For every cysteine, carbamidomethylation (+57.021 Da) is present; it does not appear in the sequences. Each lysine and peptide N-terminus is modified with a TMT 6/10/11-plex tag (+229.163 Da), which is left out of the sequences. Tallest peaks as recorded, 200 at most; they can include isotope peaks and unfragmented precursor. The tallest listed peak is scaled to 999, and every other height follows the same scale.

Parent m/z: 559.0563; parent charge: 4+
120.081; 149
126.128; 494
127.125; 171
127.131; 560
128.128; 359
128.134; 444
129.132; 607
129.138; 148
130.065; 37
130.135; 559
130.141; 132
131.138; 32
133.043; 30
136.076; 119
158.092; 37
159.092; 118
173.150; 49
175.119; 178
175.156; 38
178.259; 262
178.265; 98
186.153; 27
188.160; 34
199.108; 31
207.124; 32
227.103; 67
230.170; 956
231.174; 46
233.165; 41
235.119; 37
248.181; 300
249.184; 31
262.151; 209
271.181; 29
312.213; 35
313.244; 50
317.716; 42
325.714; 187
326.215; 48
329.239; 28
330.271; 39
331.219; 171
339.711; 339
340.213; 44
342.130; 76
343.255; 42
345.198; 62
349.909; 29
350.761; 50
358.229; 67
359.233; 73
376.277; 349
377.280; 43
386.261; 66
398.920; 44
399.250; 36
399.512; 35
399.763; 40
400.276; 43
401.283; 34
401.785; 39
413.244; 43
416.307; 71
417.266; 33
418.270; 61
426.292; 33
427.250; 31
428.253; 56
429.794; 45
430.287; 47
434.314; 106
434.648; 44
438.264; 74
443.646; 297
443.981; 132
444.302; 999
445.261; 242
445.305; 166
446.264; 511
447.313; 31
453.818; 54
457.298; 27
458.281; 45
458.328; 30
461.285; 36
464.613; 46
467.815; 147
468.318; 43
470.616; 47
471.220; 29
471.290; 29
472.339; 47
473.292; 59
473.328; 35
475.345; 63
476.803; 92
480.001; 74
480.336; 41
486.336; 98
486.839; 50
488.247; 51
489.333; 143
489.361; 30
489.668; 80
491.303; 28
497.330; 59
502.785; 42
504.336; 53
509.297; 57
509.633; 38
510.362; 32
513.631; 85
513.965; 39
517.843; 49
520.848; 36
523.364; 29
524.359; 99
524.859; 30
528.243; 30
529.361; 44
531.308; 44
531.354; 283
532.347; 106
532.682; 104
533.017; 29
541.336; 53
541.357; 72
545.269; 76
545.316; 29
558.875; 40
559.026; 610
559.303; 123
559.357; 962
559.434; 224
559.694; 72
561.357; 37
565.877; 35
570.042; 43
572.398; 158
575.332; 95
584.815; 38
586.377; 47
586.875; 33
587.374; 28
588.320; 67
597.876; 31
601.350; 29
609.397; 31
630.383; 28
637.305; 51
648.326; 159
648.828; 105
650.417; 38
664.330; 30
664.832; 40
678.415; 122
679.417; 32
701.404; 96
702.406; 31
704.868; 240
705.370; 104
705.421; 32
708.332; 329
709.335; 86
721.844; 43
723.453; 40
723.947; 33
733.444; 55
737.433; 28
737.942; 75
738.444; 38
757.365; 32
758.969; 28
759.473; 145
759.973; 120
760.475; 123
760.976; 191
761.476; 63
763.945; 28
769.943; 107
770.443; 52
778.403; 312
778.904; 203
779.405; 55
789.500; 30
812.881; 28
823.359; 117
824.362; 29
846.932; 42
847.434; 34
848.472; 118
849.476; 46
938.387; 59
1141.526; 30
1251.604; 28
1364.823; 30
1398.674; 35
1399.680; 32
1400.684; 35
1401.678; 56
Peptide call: TLPHFIKDDYGPESR
Confidence in the match: confident
Alternative assignments: none found
Precursor error: +0.7 ppm; Intensity explained: 46%; Backbone bonds with an ion: 13 of 14; Observed mass: 2232.196 Da; Order not fixed by the main ion series: P12-E13
Assigned peaks: Imm-F 120.08 | reporter 126.13 | reporter 127.13 | reporter 127.13 | reporter 128.13 | reporter 128.13 | reporter 129.13 | reporter 129.14 | reporter 130.14 | reporter 130.14 | reporter 131.14 | Imm-Y 136.08 | y1-NH3 158.09 | y1 175.12 | tag ion 230.17 | tag ion iso1 231.17 | y2 262.15 | b1 331.22 | b4++ 339.71 | b4++ iso1 340.21 | b5++ 413.24 | a2 416.31 | b2-H2O 426.29 | b2 444.30 | b2 iso1 445.31 | y4-NH3 471.22 | y4 488.25 | b9+++ 509.30 | b9+++ iso1 509.63 | y5-NH3 528.24 | b3 541.36 | y5 545.27 | int IKD 586.38 | int IKD iso1 587.37 | int KDD 588.32 | y9++ 648.33 | y9++ iso1 648.83 | a4 650.42 | b4 678.42 | b4 iso1 679.42 | int IKDD 701.40 | int IKDD iso1 702.41 | y10++ 704.87 | y10++ iso1 705.37 | y6 708.33 | y6 iso1 709.34 | int FIKD 733.44 | y11++ 778.40 | y11++ iso1 778.90 | y11++ iso2 779.41 | y7 823.36 | y7 iso1 824.36 | y12++ 846.93 | y12++ iso1 847.43 | y8 938.39

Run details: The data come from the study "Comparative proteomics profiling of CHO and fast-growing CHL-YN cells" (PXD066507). The analysed material came from Cricetulus griseus. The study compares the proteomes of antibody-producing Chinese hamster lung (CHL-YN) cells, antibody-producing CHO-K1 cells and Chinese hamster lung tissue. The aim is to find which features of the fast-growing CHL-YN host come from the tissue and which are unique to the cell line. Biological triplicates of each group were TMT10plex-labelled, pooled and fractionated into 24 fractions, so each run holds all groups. Recorded for this sample: tmt channels: CHO-K1-IgG cells, CHL-YN-IgG cells, lung tissue (triplicates); fraction: 12. The proteins had been digested by trypsin. The fragmentation method was HCD, and the measurements were made on Orbitrap Fusion Lumos.